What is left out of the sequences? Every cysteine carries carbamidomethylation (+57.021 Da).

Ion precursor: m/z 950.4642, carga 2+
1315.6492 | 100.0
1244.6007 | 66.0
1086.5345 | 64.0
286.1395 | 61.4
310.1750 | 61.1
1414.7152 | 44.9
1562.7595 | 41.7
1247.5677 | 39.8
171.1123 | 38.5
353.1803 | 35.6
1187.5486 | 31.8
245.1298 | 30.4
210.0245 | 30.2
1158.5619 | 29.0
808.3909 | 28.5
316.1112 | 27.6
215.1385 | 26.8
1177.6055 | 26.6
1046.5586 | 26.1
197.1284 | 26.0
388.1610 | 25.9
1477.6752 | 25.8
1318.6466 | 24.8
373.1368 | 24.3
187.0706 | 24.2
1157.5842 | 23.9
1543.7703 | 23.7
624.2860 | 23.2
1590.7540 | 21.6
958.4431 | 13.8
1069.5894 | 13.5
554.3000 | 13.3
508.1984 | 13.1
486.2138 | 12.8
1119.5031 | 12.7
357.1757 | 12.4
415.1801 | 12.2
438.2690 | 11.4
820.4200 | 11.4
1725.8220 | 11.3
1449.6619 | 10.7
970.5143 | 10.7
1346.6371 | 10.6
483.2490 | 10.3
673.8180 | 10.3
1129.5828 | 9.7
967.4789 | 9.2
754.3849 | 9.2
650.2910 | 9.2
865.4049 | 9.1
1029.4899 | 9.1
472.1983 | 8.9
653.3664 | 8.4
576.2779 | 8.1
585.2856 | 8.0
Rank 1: none found

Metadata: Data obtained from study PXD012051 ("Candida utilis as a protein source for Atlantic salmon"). The sample originates from Salmo salar. The protein sample was treated with trypsin for digestion. What were the spectra measured on? Q Exactive.